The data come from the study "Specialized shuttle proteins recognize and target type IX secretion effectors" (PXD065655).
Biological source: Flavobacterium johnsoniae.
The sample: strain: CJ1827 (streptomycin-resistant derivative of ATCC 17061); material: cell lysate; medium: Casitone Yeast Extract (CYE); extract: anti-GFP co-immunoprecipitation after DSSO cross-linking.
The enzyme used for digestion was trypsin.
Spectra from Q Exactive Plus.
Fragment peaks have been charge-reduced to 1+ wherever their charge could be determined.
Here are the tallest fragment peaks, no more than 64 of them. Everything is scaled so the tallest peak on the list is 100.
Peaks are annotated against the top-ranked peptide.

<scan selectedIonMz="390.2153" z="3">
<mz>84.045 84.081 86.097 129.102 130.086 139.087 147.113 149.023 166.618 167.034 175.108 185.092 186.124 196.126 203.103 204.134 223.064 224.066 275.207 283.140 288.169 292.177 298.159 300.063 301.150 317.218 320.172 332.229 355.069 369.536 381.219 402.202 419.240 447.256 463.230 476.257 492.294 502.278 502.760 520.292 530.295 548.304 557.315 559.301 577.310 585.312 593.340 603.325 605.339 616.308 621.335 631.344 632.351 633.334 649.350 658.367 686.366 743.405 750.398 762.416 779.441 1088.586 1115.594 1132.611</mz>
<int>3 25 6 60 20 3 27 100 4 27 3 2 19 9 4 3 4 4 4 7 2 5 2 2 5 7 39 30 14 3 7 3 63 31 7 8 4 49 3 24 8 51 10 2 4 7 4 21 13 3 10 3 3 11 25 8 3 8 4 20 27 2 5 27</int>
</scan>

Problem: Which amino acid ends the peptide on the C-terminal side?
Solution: K (lysine).

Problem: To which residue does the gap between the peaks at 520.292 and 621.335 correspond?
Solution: The residue matching the gap of 101.043 is threonine (T), residue mass 101.048.

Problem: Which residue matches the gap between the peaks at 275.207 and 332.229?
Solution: Here the gap is 57.022, a match for glycine (G) with its residue mass of 57.021.

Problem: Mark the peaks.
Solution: 84.081 = Imm-K-NH3, 129.102 = y1-H2O, 130.086 = y1-NH3, 147.113 = y1, 166.618 = y3^2, 175.108 = internal-TT-CO, 185.092 = internal-TT-H2O, 186.124 = internal-GK, 203.103 = internal-TT, 275.207 = y2, 292.177 = a2, 301.150 = internal-DGK, 320.172 = b2, 332.229 = y3, 419.240 = b3, 447.256 = y4, 492.294 = a4, 502.278 = b4-H2O, 502.760 = b9-H2O^2, 520.292 = b4, 530.295 = y5-H2O, 548.304 = y5, 593.340 = a5, 603.325 = b5-H2O, 621.335 = b5, 631.344 = y6-H2O, 649.350 = y6, 750.398 = y7

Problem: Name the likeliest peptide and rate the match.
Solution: RYVTTTDGKK
Reliability: secure, 99%